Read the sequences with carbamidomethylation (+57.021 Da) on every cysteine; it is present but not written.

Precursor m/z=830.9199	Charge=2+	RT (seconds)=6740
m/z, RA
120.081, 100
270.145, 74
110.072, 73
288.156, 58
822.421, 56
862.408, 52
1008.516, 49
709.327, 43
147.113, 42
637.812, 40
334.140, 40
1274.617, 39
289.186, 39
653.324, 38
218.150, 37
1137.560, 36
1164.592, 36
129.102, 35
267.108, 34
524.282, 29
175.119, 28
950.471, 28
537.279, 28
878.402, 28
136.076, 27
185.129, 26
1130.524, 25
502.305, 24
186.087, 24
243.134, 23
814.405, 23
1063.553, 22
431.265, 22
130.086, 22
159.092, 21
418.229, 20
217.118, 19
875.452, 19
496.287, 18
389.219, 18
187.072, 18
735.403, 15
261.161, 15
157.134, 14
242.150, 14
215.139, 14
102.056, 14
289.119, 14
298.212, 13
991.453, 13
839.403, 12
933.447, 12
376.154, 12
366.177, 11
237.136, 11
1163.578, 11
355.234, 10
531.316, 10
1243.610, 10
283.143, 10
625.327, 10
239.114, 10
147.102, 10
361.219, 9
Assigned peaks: 120.08 F immonium, 270.15 b3-H2O, 110.07 H immonium, 288.16 b3, 1008.52 y9, 147.11 y1, 637.81 y11++, 1274.62 y11, 289.19 y3, 653.32 b6, 218.15 y2, 1137.56 y10, 129.10 y1-H2O, 267.11 HE internal, 524.28 b5, 1130.52 b10, 243.13 LE internal, 130.09 y1-NH3, 159.09 W immonium, 418.23 y4, 496.29 a5, 735.40 y7, 261.16 FL internal, 215.14 LE-CO internal, 102.06 E immonium, 839.40 b7, 366.18 VHE internal, 237.14 VH internal, 531.32 y5, 1243.61 b11, 625.33 a6, 239.11 HE-CO internal
Possible identities: {"SSLVHEWSGFLEAAK": "very strong, 99%"}
Modified residues: none
Monoisotopic mass: 1659.8257 Da
Precursor mass error: -0.3 ppm
Intensity explained: 58%
Cleavages seen: 11 of 14
Precursor neutral mass: 1659.825 Da

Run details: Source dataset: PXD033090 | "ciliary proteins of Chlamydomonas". The analysed material came from Chlamydomonas reinhardtii. Recorded for this sample: strain: 21gr (CC-1690, mt+); genotype: wild type; material: cilia. Digestion of the proteins employed trypsin. Fragmentation was carried out by HCD, with Q Exactive HF as the instrument.